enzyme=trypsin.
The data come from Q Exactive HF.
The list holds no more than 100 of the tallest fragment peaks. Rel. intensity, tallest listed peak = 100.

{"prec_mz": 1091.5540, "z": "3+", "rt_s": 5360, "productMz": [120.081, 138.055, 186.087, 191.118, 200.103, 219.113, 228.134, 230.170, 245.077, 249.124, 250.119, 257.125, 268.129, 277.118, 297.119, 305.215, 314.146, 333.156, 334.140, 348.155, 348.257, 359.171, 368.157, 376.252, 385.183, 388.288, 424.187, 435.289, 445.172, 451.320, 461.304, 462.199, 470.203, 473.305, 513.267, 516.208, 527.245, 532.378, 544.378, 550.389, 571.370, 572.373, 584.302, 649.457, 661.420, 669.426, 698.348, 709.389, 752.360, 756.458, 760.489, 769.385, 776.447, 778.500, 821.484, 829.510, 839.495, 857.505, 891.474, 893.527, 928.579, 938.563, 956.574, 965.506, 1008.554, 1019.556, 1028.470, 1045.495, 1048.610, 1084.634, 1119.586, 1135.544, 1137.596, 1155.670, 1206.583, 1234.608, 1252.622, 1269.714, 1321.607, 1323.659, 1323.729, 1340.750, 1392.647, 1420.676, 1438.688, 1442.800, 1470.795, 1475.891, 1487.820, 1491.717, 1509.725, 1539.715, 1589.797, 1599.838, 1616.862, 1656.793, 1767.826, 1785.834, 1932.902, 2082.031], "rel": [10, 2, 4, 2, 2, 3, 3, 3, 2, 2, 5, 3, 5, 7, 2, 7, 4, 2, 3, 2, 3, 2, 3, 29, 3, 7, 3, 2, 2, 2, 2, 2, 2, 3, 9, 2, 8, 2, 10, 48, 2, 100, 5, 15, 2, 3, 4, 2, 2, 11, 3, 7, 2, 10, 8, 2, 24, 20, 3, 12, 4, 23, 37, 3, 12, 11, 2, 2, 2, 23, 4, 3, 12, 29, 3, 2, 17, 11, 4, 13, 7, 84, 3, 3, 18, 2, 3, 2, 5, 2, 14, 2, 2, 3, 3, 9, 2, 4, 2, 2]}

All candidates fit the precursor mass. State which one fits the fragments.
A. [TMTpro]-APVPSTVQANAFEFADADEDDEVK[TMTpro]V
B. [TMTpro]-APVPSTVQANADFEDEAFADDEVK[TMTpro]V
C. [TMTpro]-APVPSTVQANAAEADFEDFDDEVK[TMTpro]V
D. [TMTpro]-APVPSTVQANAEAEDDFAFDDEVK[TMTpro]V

A, which is [TMTpro]-APVPSTVQANAFEFADADEDDEVK[TMTpro]V. For the b and y ions, the match counts are 26 for A, 17 for B, 17 for C and 17 for D.

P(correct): 0.99
Interpreted peaks: imm F (120.081); int(AN) (186.087); int(AF-CO) (191.118); int(QA) (200.103); int(AF) (219.113); int(VQ) (228.134); int(DE) (245.077); int(FE-CO) (249.124); int(ANA) (257.125); int(FE) (277.118); cleaved tag (305.215); int(QAN) (314.146); int(NAF) (333.156); int(FAD) (334.140); int(AFE) (348.155); a1 (348.257); b1 (376.252); int(QANA) (385.183); int(FEF) (424.187); int(NAFE) (462.199); b2 (473.305); int(PSTVQ) (513.267); y2-H2O (532.378); a3 (544.378); y2 (550.389); b3 (572.373); int(PSTVQA) (584.302); y3 (649.457); int(EVK[TMTpro]) (661.420); b4 (669.426); b5 (756.458); y4-H2O (760.489); int(DEVK[TMTpro]) (776.447); y4 (778.500); a6 (829.510); b6-H2O (839.495); b6 (857.505); y5 (893.527); a7 (928.579); b7-H2O (938.563); b7 (956.574); y6 (1008.554); b8 (1084.634); y7-H2O (1119.586); y7 (1137.596); b9 (1155.670); y8-H2O (1234.608); y8 (1252.622); b10 (1269.714); y9 (1323.659); b11-NH3 (1323.729); b11 (1340.750); y10-H2O (1420.676); y10 (1438.688); b12-NH3 (1470.795); b12 (1487.820); y11-H2O (1491.717); y11 (1509.725); b13-NH3 (1599.838); b13 (1616.862); y12 (1656.793); y13-H2O (1767.826); y13 (1785.834); y14 (1932.902)